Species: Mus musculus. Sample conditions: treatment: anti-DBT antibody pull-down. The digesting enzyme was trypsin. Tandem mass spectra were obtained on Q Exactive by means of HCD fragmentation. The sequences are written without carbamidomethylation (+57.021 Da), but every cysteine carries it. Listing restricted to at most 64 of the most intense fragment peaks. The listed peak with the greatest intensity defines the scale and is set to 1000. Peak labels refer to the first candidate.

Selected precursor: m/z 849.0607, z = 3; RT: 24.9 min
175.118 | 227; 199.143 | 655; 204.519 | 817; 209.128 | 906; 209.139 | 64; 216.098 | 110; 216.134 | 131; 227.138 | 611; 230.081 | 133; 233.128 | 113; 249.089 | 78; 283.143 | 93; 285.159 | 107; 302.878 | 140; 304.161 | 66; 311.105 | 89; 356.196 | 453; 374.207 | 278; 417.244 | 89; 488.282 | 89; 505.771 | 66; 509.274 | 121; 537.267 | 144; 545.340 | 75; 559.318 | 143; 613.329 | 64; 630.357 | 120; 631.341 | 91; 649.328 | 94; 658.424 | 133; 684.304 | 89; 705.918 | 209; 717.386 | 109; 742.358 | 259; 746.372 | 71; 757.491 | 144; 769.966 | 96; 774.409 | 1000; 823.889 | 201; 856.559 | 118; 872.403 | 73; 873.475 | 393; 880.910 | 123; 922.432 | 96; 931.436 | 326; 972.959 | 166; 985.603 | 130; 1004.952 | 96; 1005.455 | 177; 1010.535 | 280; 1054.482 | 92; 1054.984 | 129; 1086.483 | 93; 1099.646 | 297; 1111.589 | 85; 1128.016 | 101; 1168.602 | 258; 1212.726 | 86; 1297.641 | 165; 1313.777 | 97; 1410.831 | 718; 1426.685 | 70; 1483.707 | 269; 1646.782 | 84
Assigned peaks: y1+ 175.118 | a2+ 199.143 | y3++ 209.128 | TN internal 216.098 | b2+ 227.138 | M(ox)T internal 249.089 | y2+ 304.161 | YM(ox) internal 311.105 | b3-H2O+ 356.196 | b3+ 374.207 | y3+ 417.244 | y4+ 488.282 | y10++ 505.771 | a4+ 509.274 | b4+ 537.267 | y5+ 559.318 | y6-NH3+ 613.329 | y6+ 630.357 | y13++ 649.328 | b5+ 684.304 | y7+ 717.386 | y15++ 742.358 | y8+ 774.409 | y16++ 823.889 | y17-NH3++ 872.403 | y9+ 873.475 | y17++ 880.910 | y18-H2O++ 922.432 | y18++ 931.436 | y19-CH4SO++ 972.959 | y19++ 1004.952 | y19++ isotope 1005.455 | y10+ 1010.535 | y20-CH4SO++ 1054.482 | y20-CH4SO++ isotope 1054.984 | y20++ 1086.483 | y11+ 1111.589 | y12+ 1168.602 | y13+ 1297.641 | y14+ 1426.685 | y15+ 1483.707 | y16+ 1646.782
Suggested sequence: (+26)-ISFYM(ox)TNYGEEGTHVGSAAALER [0.85] or none of these [0.15]
Calculated monoisotopic mass: 2544.1591 Da | Error: +0.5 ppm | Explained intensity: 70% | Taxon: Mus musculus